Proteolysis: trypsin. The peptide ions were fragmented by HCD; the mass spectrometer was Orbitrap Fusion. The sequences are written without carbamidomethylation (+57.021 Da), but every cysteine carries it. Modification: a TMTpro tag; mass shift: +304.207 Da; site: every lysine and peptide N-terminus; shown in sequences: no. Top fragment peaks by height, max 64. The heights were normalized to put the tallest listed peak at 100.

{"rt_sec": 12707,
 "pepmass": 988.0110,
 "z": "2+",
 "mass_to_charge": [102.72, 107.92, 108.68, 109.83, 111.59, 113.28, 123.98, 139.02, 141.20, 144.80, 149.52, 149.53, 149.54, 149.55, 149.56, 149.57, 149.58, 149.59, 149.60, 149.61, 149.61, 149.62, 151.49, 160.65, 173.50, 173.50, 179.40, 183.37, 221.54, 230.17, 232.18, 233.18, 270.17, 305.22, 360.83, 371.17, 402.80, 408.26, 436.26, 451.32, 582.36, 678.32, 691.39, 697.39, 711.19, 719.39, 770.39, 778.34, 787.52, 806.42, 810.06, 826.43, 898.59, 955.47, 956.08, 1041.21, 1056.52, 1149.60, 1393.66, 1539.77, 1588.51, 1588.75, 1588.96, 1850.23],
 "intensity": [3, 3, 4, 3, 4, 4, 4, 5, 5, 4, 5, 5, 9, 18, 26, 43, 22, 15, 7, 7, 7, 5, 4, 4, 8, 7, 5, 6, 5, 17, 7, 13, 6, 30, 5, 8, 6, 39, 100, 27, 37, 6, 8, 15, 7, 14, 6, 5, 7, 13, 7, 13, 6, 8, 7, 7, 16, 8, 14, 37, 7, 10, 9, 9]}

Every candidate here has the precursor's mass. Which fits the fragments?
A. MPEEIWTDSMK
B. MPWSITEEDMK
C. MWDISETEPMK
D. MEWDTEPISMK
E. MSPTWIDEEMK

MPWSITEEDMK, option B.

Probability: 0.99
Fragment annotation: 451.32 (y1 +K), 582.36 (y2 +M), 697.39 (y3 +D), 826.43 (y4 +E), 955.47 (y5 +E), 1056.52 (y6 +T), 1539.77 (y10), 770.39 (y10++), 436.26 (b1 +M), 719.39 (b3 +PW), 806.42 (b4 +S), 1149.60 (b7 +ITE), 1393.66 (b9 +ED), 408.26 (a1), 691.39 (a3), 371.17 (int. PWS), 305.22 (cleaved tag)